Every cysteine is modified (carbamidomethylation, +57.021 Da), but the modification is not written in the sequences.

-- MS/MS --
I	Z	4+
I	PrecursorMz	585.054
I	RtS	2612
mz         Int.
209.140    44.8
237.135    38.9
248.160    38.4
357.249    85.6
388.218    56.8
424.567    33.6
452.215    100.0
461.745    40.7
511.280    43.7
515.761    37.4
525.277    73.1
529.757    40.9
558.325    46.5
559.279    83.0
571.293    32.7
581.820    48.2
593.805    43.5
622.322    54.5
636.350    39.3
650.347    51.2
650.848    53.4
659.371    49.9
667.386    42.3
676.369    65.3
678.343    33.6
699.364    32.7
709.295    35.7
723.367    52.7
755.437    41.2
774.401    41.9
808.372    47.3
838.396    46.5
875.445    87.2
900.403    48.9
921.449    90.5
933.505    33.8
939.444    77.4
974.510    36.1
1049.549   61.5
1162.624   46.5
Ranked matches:
#1 IKADRDNHVLHVTDTGIGM[Oxidation]TK (0.90)
Modified residues: oxidation on M19; Formula: C98H165N31O33S; Calculated monoisotopic mass: 2336.1907 Da; Intensity explained: 50%; From protein: HSP90B (MEDL_30204, A0A8S3S5L7); Position in protein: 138-158; Protein's organism: Mytilus edulis
Assignments:
- y2, 248.160
- y4, 452.215
- y6, 622.322
- y7, 723.367
- y8, 838.396
- y9, 939.444
- b9, 1049.549
- b9++, 525.277
- b10, 1162.624
- b10++, 581.820
- b10+++, 388.218
- b11++, 650.347
- y6-CH4SO, 558.325
- y7-CH4SO, 659.371
- y8-CH4SO, 774.401
- y9-CH4SO, 875.445
- y10-CH4SO, 974.510
- b11++ 13C, 650.848

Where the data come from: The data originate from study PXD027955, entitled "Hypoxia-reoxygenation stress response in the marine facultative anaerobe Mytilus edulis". The sample was prepared from Mytilus edulis. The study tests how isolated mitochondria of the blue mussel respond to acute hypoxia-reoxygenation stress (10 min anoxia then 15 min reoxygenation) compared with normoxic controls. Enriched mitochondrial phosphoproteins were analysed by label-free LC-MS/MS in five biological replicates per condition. Experimental condition: material: digestive gland mitochondria; extract: phosphoprotein enrichment; treatment: normoxic control. Proteins were proteolysed with trypsin. Analysis was carried out on Q Exactive.